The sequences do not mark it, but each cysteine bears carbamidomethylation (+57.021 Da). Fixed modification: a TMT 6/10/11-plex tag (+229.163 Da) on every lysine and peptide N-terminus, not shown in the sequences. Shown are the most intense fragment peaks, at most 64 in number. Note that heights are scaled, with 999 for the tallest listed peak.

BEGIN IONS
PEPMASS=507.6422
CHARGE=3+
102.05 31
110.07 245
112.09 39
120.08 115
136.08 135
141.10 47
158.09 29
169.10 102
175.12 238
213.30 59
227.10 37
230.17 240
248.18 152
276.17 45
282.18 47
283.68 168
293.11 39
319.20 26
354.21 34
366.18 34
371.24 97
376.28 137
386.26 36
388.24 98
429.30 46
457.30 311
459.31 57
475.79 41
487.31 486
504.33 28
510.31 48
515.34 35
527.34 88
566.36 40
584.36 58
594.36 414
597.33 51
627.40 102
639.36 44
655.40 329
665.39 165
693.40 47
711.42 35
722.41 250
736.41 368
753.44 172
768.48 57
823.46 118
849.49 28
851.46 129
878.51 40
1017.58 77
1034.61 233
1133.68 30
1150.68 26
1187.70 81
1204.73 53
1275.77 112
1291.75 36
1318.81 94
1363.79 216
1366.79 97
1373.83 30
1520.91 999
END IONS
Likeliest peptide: GTVPALPERPVR
Assignment confidence: confident, 99%
Mods: only the fixed ones
Theoretical neutral mass: 1519.9038 Da
Error: +0.7 ppm
Matched intensity: 53%
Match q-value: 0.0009
Species: Homo sapiens
Precursor neutral mass: 1519.905 Da
Annotation: y1 (175.12), y3 (371.24), y4 (527.34), y6 (753.44), y9 (1034.61), y10 (1133.68), b2 (388.24), b3 (487.31), b4 (584.36), b5 (655.40), b6 (768.48), b9 (1150.68), y1-17 (158.09), y3-17 (354.21), y4-17 (510.31), y5-17 (639.36), y6-17 (736.41), y7-17 (849.49), y9-17 (1017.58), b11-17(2+) (665.39), a3 (459.31), a5 (627.40), precursor (1520.91), imm(E) (102.05), imm(R-17) (112.09), whole tag (230.17)

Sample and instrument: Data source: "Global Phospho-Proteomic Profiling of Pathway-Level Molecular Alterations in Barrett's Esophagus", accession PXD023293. Sample from Homo sapiens. Protease for the digest: trypsin. For these measurements the instrument was Q Exactive HF-X. Fragment peaks have been charge-reduced to 1+ wherever their charge could be determined.